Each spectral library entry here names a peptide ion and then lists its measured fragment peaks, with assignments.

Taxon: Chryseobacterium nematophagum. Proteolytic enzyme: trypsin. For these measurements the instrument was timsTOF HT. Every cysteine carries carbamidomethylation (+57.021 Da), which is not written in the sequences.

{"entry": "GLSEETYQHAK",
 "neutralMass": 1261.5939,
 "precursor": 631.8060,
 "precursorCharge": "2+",
 "masses": [251.149,355.209,446.168,466.247,483.270,494.237,498.216,510.224,550.265,563.253,564.820,581.306,605.284,606.278,613.833,622.319,622.798,646.329,650.323,677.349,696.333,729.365,730.315,747.378,788.309,793.335,809.391,810.375,858.406,859.361,875.348,876.423,893.415,923.456,946.392,987.422,987.449,996.424,1001.477,1005.464,1013.445,1013.456,1027.577,1027.594,1038.473,1043.492,1045.470,1060.520,1074.486,1074.506,1085.476,1092.498,1126.526,1133.569,1143.558,1146.636,1205.575,1226.579,1243.652,1245.542,1245.590,1262.557,1262.599,1264.650],
 "heights": [7,11,3,3,4,3,3,3,4,3,3,15,3,3,3,4,10,19,3,3,11,3,4,49,3,3,3,5,16,3,4,44,4,3,5,3,7,4,3,26,7,8,3,6,4,13,3,32,14,4,3,65,3,3,12,4,3,9,9,3,19,9,100,5],
 "assignment": ["","y3","","y4-17","y4","y8-18(2+)","b5-18","","","","","","","","","","precursor-18(2+)","y5","","","","y6-18","","y6","","","","","y7-18","","","y7","","","","","y8-18","","","y8","","","","","","","b9","","y9-18","","","y9","","","","","y10","","","","","","precursor",""]}
Confidence: firm

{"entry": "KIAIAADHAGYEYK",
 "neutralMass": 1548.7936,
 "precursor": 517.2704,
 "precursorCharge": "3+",
 "masses": [379.713,389.243,415.179,424.225,469.738,491.723,506.271,507.256,511.596,532.276,551.297,579.286,580.625,581.366,591.274,599.375,618.353,619.287,620.827,637.318,637.369,642.349,650.332,654.817,655.791,659.310,660.372,661.298,683.409,702.307,711.328,711.864,712.880,718.838,719.342,730.339,751.411,757.421,787.343,806.414,814.922,815.439,839.393,864.457,867.407,868.396,885.449,885.503,921.510,994.543,999.462,1015.524,1034.567,1090.450,1124.504,1237.588,1292.582,1308.629,1320.623,1327.747,1411.682,1438.680,1542.803,1548.233],
 "heights": [22,21,22,16,23,22,25,34,24,54,17,24,18,21,17,63,21,18,19,18,22,18,16,76,45,72,28,26,39,20,19,18,16,18,36,64,38,71,16,19,27,24,21,17,29,18,23,30,21,19,28,47,35,22,100,27,41,90,21,23,34,98,23,16],
 "assignment": ["","","","","","y8(2+)","","","precursor-17(3+)","","","","","","","","","y11(2+)","b12(2+)","","","","","y12(2+)","","y5","","","b7","","","","","","","y6","","","","","","","","","y7","","","","","","","","","","y10","y11","","y12","","","","","",""]}
Confidence: firm

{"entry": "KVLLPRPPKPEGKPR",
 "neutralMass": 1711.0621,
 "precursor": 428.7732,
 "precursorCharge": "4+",
 "masses": [237.134,262.193,272.167,288.690,293.659,306.190,310.193,370.198,412.218,425.269,430.739,436.560,457.276,457.289,458.270,460.570,471.255,489.238,494.291,500.325,515.271,535.297,560.276,564.325,568.327,571.336,576.361,582.373,586.322,586.335,588.331,612.839,621.376,631.317,632.311,645.418,650.330,653.813,666.350,666.365,677.908,683.384,686.423,686.912,689.441,690.461,734.447,742.961,758.380,771.369,790.405,802.530,894.417,901.595,912.426,913.446,913.563,987.571,987.615,989.566,1005.587,1241.742,1258.739,1483.910],
 "heights": [7,6,9,9,6,7,10,8,7,7,10,6,13,43,10,6,6,13,6,7,7,6,31,6,7,7,33,7,7,8,8,9,7,12,8,7,7,6,8,14,13,44,21,30,24,8,7,16,6,6,7,19,8,11,17,6,7,7,8,8,42,14,100,52],
 "assignment": ["","","y2","","","","","","int(KPEG)","","","","","y4","","","","","y9-18(2+)","","","","","","y5-18","","int(PRPPK)","","","y5","","","","","","","","","y6-17","","y12-17(2+)","y6","y12(2+)","","","b6-17","y13-17(2+)","y13(2+)","","","","","","b8","","","","y9-18","","","y9","","y11",""]}
Confidence: firm